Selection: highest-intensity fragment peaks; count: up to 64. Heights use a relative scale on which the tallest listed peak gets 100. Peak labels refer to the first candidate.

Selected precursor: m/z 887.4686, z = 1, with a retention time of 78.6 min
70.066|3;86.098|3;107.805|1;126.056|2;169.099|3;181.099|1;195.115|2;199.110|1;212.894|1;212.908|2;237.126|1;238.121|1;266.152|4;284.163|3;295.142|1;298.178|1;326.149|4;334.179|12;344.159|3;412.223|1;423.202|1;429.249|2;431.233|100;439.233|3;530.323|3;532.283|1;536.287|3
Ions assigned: 431.233 [y4] | 334.179 [y3] | 266.152 [int PPA] | 70.066 [imm P] | 169.099 [int PA] | 86.098 [imm L/I] | 536.287 [b7-H2O] | 439.233 [b6-H2O] | 195.115 [int PP] | 532.283 [y5] | 199.110 [int TP] | 237.126 [y2] | 181.099 [int TP-H2O]
Plausible peptides: {"GAIGGTPPAF": "90%"}
Calculated monoisotopic mass: 886.4549 Da
Mass error: +7.3 ppm
Share of listed intensity explained: 85%
Bonds covered: 4 of 9
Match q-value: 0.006
Source protein: Non-POU domain-containing octamer-binding protein (NONO, Q15233)
Residues: 445-454
Taxon: Homo sapiens
Measured neutral mass: 886.461 Da
Order taken from the database: G1-G5, A9-F10

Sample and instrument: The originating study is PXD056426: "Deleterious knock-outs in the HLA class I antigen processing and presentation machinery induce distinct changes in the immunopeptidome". The material is from Homo sapiens. Sample conditions: strain: HAP1; material: cultured cells; extract: HLA class I immunopeptides (W6/32 immunoprecipitation). No protease was added before measurement. The measurements used Q Exactive HF as the mass spectrometer and HCD for fragmentation.